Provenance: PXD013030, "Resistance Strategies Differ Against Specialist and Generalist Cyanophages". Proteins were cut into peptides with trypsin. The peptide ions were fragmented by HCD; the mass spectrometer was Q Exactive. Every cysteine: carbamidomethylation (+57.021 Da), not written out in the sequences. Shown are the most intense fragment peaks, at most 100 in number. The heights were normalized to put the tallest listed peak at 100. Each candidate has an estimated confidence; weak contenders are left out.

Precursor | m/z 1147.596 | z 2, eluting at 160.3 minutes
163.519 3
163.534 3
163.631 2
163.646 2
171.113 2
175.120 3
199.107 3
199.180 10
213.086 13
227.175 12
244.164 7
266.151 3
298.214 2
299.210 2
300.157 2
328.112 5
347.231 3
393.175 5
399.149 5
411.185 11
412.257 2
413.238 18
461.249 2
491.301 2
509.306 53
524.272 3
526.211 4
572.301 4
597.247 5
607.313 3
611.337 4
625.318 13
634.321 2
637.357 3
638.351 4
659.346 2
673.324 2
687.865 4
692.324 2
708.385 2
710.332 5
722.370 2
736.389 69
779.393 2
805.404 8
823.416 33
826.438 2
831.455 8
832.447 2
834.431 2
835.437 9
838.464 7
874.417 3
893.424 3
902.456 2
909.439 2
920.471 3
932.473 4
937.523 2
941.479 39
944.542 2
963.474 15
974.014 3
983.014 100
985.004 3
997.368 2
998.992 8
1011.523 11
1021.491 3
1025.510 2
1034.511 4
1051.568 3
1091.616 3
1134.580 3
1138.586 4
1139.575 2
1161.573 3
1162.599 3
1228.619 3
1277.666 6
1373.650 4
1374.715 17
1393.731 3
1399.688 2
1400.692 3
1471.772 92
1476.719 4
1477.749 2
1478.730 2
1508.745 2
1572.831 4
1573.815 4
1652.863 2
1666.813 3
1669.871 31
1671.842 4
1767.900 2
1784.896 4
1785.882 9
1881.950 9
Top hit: LIADPDPTPPPENVSLEPPAPK (prob. 99%)
Elemental formula: C104H164N24O34
Matched intensity: 67%
Bond coverage: 16 of 21
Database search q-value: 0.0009
Termini: one end was not made by the enzyme
Residues the ladder does not order: P11-E12, S15-L16, P19-A20, P21-K22
Labelled peaks:
244.164 → y2
412.257 → y4
509.306 → y5
638.351 → y6
838.464 → y8
937.523 → y9
1051.568 → y10
1277.666 → y12
1374.715 → y13
687.865 → y13++
1471.772 → y14
736.389 → y14++
1572.831 → y15
1669.871 → y16
835.437 → y16++
1784.896 → y17
1881.950 → y18
941.479 → y18++
998.992 → y19++
1034.511 → y20++
227.175 → b2
298.214 → b3
413.238 → b4
625.318 → b6
722.370 → b7
823.416 → b8
920.471 → b9
1785.882 → b17
1162.599 → y11-H2O
826.438 → y16-H2O++
932.473 → y18-H2O++
1025.510 → y20-H2O++
805.404 → b8-H2O
902.456 → b9-H2O
199.180 → a2
1138.586 → p-H2O++
171.113 → PT-CO internal
199.107 → PT internal
213.086 → DP internal
266.151 → PPA internal
300.157 → IAD internal
328.112 → DPD internal
399.149 → ADPD internal
411.185 → PDPT internal
634.321 → PPPENV internal